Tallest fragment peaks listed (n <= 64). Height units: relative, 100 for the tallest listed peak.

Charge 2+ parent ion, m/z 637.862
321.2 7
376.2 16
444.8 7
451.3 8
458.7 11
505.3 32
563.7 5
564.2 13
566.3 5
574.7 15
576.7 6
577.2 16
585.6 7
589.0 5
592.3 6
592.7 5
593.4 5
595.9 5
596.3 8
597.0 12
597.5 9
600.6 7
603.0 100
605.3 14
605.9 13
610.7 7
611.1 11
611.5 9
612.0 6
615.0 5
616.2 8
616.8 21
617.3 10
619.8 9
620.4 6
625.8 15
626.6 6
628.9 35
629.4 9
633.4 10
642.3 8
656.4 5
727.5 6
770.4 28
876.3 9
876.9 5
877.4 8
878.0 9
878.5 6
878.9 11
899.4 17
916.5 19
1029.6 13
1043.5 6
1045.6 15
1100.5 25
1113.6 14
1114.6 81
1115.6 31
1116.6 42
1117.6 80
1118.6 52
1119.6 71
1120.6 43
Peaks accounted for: y5 642.3 | y6 +Q 770.4 | y7 +E 899.4 | b1 +(+304.21)-A 376.2 | b2 +E 505.3 | b3 +Q 633.4 | b5 +PW 916.5 | b6 +I 1029.6 | b7 +A 1100.5 | b3-NH3 616.2 | a3 605.3 | parent-H2O^2 628.9
Sequence: (+304.21)-AEQPWIAR
Estimated confidence: almost certain
Elemental formula: C52[13C]7H92N14[15N]2O15; Bond coverage: 6 of 7; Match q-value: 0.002; Source protein: Uncharacterized protein (KY5_6286, A0A291QIJ6); Residues the ladder does not order: P4-W5

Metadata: Source species: Streptomyces formicae. Enzyme used for proteolysis: trypsin. For these measurements the instrument was Orbitrap Eclipse and fragmentation was done by CID. MS2 resolution: low (0.5 m/z tolerance).